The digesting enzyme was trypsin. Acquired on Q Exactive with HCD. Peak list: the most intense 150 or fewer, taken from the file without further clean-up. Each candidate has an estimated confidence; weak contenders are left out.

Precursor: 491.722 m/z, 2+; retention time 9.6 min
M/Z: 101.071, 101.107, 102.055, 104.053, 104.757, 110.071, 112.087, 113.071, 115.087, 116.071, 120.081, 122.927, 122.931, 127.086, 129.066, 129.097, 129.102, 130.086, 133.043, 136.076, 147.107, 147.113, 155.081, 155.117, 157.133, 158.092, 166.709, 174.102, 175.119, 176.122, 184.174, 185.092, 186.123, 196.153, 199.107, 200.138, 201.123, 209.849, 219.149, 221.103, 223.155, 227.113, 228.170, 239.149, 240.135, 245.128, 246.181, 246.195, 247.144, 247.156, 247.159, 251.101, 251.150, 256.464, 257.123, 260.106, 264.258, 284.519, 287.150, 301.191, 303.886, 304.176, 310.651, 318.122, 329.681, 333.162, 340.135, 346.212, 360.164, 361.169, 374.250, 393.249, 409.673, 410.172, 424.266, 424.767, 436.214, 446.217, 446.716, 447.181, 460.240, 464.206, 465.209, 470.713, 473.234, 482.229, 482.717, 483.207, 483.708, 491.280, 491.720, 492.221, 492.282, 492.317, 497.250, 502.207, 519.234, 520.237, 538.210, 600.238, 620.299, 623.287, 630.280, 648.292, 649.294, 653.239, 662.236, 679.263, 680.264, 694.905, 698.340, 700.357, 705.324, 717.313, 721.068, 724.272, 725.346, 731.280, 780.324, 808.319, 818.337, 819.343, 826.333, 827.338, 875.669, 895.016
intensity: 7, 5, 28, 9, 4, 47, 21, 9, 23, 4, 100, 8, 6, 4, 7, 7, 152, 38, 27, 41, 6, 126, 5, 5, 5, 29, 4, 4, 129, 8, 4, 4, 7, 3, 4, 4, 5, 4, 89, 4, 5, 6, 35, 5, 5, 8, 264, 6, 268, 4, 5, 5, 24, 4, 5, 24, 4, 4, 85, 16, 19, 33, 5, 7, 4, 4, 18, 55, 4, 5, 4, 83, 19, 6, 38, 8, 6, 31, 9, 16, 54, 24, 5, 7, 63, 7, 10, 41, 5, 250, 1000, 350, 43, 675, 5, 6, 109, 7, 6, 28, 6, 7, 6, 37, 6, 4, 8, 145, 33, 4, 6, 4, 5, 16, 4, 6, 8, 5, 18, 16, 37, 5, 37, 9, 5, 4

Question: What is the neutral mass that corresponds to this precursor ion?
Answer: 981.429 Da = 2 × (m/z − 1.00728).

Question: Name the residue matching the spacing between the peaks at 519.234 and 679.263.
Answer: A residue mass of 160.031, that of cysteine (C) with carbamidomethylation, matches the observed gap of 160.029.

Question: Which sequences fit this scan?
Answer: {"FRC[Carbamidomethyl]PSC[Carbamidomethyl]R": "highly likely"}

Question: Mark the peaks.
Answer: 112.087 (imm(R-NH3)) | 120.081 (imm(F)) | 133.043 (imm(C(cam))) | 158.092 (y1-NH3) | 175.119 (y1) | 176.122 (y1 iso1) | 287.150 (b2-NH3) | 304.176 (b2) | 318.122 (y2-NH3) | 340.135 (y5 2+) | 409.673 (y6-NH3 2+) | 410.172 (y6-NH3 2+ iso1) | 436.214 (a3) | 447.181 (b3-NH3) | 464.206 (b3) | 465.209 (b3 iso1) | 482.717 (parent-H2O 2+) | 483.207 (parent-NH3 2+) | 483.708 (parent-NH3 2+ iso1) | 491.720 (parent 2+) | 492.221 (parent 2+ iso1) | 502.207 (y4-NH3) | 519.234 (y4) | 520.237 (y4 iso1) | 620.299 (a5) | 630.280 (b5-H2O) | 648.292 (b5) | 649.294 (b5 iso1) | 662.236 (y5-NH3) | 679.263 (y5) | 680.264 (y5 iso1) | 780.324 (a6) | 808.319 (b6) | 818.337 (y6-NH3) | 819.343 (y6-NH3 iso1)

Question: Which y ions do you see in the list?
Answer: y1, y4 and y5.